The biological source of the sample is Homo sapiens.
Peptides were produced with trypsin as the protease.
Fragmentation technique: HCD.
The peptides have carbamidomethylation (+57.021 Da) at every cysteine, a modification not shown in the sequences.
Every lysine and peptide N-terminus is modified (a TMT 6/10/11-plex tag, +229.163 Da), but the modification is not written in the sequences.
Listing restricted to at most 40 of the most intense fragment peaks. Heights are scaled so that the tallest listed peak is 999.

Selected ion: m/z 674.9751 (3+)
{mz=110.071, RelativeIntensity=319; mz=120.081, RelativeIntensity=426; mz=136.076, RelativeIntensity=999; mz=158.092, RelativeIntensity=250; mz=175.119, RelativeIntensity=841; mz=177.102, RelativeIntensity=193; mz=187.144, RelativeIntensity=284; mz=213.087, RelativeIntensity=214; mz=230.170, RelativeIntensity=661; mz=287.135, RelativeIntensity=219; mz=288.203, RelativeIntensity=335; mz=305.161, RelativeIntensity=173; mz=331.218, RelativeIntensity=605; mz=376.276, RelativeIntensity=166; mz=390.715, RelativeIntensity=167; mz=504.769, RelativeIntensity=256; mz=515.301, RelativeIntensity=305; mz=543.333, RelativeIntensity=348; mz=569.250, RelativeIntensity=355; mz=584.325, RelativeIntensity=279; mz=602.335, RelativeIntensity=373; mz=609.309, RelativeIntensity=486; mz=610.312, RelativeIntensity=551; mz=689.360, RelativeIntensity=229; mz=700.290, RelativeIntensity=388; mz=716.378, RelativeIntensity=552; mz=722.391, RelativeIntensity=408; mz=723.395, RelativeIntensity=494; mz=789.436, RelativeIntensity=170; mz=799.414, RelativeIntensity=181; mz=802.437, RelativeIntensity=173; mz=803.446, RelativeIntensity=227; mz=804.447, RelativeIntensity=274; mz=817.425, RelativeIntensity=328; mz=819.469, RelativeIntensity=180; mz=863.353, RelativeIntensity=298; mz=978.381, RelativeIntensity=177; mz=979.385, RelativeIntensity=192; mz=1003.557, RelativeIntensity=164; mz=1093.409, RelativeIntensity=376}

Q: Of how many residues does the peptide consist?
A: A total of 15 residues.

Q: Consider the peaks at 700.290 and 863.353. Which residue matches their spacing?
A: Gap: 163.063 | Match: tyrosine (Y) | Residue mass: 163.063

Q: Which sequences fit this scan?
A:
#1 TPSSNTLDDYMSCFR	confident, 99%

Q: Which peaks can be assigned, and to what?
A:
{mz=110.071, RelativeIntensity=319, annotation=none; mz=120.081, RelativeIntensity=426, annotation=imm F; mz=136.076, RelativeIntensity=999, annotation=imm Y; mz=158.092, RelativeIntensity=250, annotation=y1-NH3; mz=175.119, RelativeIntensity=841, annotation=y1; mz=177.102, RelativeIntensity=193, annotation=none; mz=187.144, RelativeIntensity=284, annotation=none; mz=213.087, RelativeIntensity=214, annotation=none; mz=230.170, RelativeIntensity=661, annotation=intact tag; mz=287.135, RelativeIntensity=219, annotation=none; mz=288.203, RelativeIntensity=335, annotation=none; mz=305.161, RelativeIntensity=173, annotation=y2-NH3; mz=331.218, RelativeIntensity=605, annotation=b1; mz=376.276, RelativeIntensity=166, annotation=none; mz=390.715, RelativeIntensity=167, annotation=none; mz=504.769, RelativeIntensity=256, annotation=none; mz=515.301, RelativeIntensity=305, annotation=b3; mz=543.333, RelativeIntensity=348, annotation=none; mz=569.250, RelativeIntensity=355, annotation=y4; mz=584.325, RelativeIntensity=279, annotation=b4-H2O; mz=602.335, RelativeIntensity=373, annotation=b4; mz=609.309, RelativeIntensity=486, annotation=none; mz=610.312, RelativeIntensity=551, annotation=none; mz=689.360, RelativeIntensity=229, annotation=none; mz=700.290, RelativeIntensity=388, annotation=y5; mz=716.378, RelativeIntensity=552, annotation=b5; mz=722.391, RelativeIntensity=408, annotation=none; mz=723.395, RelativeIntensity=494, annotation=none; mz=789.436, RelativeIntensity=170, annotation=a6; mz=799.414, RelativeIntensity=181, annotation=b6-H2O; mz=802.437, RelativeIntensity=173, annotation=none; mz=803.446, RelativeIntensity=227, annotation=none; mz=804.447, RelativeIntensity=274, annotation=none; mz=817.425, RelativeIntensity=328, annotation=b6; mz=819.469, RelativeIntensity=180, annotation=none; mz=863.353, RelativeIntensity=298, annotation=y6; mz=978.381, RelativeIntensity=177, annotation=y7; mz=979.385, RelativeIntensity=192, annotation=y7 13C; mz=1003.557, RelativeIntensity=164, annotation=none; mz=1093.409, RelativeIntensity=376, annotation=y8}

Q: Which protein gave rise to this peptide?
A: Dual specificity protein kinase TTK (TTK, P33981), residues 453 to 467.

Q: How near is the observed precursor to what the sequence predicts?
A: Theoretical m/z 674.9748; mass error +0.4 ppm.

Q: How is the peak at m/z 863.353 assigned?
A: The peak at m/z 863.353 is assigned to y6, which represents the last 6 residues (YMSCFR), charge 1+.

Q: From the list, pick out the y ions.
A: y1, y4, y5, y6, y7 and y8.